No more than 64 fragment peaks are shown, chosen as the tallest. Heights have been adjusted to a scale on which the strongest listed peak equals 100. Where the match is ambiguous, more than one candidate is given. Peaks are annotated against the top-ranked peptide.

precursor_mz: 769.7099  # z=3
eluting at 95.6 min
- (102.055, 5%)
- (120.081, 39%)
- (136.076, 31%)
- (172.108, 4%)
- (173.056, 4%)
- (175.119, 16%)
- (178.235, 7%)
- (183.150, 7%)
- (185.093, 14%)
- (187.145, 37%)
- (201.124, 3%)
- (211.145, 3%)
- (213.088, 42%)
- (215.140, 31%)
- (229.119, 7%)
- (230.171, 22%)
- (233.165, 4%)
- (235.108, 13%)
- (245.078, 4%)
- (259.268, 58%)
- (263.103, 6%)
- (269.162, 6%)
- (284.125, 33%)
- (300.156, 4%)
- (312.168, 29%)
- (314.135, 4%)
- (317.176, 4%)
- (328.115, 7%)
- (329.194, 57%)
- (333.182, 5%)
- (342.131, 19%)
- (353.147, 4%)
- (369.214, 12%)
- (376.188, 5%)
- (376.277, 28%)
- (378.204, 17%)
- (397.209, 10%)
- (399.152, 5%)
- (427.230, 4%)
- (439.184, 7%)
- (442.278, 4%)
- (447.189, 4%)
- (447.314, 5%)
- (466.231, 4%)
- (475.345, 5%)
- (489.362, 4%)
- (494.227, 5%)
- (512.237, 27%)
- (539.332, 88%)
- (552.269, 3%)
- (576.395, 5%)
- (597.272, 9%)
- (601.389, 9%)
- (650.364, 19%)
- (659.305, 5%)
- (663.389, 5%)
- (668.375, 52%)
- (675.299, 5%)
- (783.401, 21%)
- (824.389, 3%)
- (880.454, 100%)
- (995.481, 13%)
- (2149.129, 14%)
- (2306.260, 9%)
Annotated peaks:
mz,ion
175.12,y1 +R
329.19,y3 +PG
442.28,y4 +I
539.33,y5 +P
668.38,y6 +E
783.40,y7 +D
880.45,y8 +P
995.48,y9 +D
215.14,b2 +TL
378.20,b3 +Y
824.39,b7
312.17,y3-17
650.36,y6-18
187.15,a2
183.15,PI-28 internal
185.09,PD-28 internal
201.12,ID-28 internal
211.15,PI internal
213.09,PD internal
229.12,ID internal
235.11,DF-28 internal
245.08,DE internal
263.10,DF internal
284.13,PDA internal
300.16,DAI internal
328.12,DPD internal
342.13,PDE internal
376.19,IDF internal
397.21,PDAI internal
439.18,PDEP internal
447.19,YPDA internal
512.24,PDAID internal
552.27,PDEPI internal
659.31,PDAIDF internal
102.06,imm. E
120.08,imm. F
136.08,imm. Y
Proposed sequence: TLYYPDAIDFLDPDEPIPGR, 0.99
Modified residues: none; Formula: C107H155N23O34; Calculated mass: 2306.1107 Da; Intensity explained: 76%; Backbone bonds with an ion: 11 of 19; Source protein: Uncharacterized FAD-linked oxidoreductase YvdP (yvdP, O06997); Location: 282-301; Protein's organism: Bacillus subtilis; Order taken from the database: T1-L2, Y4-A7, I8-L11, P18-G19

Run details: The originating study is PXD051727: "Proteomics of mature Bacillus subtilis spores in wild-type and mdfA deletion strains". The sample analysed here came from Bacillus subtilis PY79. Sample conditions: strain: PY79; material: mature spores; extract: high pH reversed-phase peptide fraction; fraction: 1. Digestion of the proteins employed trypsin. Analysis was carried out on Orbitrap Fusion.